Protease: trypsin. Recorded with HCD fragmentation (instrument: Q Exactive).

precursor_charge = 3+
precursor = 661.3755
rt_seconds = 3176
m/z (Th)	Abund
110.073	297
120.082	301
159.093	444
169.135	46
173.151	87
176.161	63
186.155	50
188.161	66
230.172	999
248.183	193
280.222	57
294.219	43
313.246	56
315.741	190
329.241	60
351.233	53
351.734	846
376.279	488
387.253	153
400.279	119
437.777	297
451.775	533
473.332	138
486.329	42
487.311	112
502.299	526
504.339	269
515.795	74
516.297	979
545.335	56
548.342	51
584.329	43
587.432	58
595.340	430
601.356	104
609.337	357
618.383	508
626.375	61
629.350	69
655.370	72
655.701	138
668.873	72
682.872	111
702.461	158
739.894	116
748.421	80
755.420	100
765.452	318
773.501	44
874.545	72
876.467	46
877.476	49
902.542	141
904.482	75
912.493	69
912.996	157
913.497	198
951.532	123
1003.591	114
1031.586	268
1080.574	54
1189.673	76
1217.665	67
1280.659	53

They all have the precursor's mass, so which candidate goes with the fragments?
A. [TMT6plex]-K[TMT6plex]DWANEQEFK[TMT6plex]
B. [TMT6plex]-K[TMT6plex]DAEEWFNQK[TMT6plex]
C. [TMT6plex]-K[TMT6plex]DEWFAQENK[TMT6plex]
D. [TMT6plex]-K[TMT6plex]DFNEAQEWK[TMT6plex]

Option B.

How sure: high, 99%
Ions assigned: {"imm(F)": 120.082, "imm(W)": 159.093, "cleaved tag": 230.172, "b1 2+": 294.219, "b2 2+": 351.734, "y1": 376.279, "b3 2+": 387.253, "b4 2+": 451.775, "y2-H2O": 486.329, "y2-NH3": 487.311, "y2": 504.339, "b5 2+": 516.297, "b1": 587.432, "y3-NH3": 601.356, "b6 2+": 609.337, "y3": 618.383, "precursor-H2O 3+": 655.370, "precursor-NH3 3+": 655.701, "b7 2+": 682.872, "b2": 702.461, "b8 2+": 739.894, "y4-NH3": 748.421, "y4": 765.452, "b3": 773.501, "a4": 874.545, "b4": 902.542, "y5": 951.532, "a5": 1003.591, "b5": 1031.586, "y6": 1080.574, "a6": 1189.673, "b6": 1217.665, "y8": 1280.659}